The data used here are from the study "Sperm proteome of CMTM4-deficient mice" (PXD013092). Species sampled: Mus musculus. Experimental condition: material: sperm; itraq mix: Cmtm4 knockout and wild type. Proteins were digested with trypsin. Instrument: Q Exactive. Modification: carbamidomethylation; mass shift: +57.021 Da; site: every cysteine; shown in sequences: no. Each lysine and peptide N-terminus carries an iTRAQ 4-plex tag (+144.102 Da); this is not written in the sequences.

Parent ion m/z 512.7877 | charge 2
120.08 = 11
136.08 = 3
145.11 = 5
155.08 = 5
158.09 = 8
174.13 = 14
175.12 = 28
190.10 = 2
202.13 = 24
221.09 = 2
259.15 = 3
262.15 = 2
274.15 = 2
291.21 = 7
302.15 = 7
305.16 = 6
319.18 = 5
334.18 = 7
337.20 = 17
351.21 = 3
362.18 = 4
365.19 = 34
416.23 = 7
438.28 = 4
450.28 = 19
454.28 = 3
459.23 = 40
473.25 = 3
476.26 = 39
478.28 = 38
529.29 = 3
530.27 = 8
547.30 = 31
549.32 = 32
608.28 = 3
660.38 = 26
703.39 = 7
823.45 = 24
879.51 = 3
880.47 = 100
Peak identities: 175.12 -> y1, 476.26 -> y4, 547.30 -> y5, 274.15 -> y5(2+), 660.38 -> y6, 823.45 -> y7, 202.13 -> b1, 365.19 -> b2, 478.28 -> b3, 549.32 -> b4, 703.39 -> b6, 158.09 -> y1-NH3, 305.16 -> y2-NH3, 362.18 -> y3-NH3, 459.23 -> y4-NH3, 530.27 -> y5-NH3, 174.13 -> a1, 337.20 -> a2, 450.28 -> a3, 155.08 -> internal-PG, 302.15 -> internal-PGF, 120.08 -> imm. F, 136.08 -> imm. Y, 145.11 -> cleaved tag
Possible identities:
#1 GYLAPGFR (very high)
Mods: only the fixed ones
Chemical formula: C46[13C]3H73N12[15N]O11
Calculated monoisotopic mass: 1023.5624 Da
Precursor error: -1.5 ppm
Explained intensity: 73%
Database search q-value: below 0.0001
Protein: Zona pellucida sperm-binding protein 3 receptor (Zp3r, Q60736)
Residues: 231-238
Neutral mass: 1023.561 Da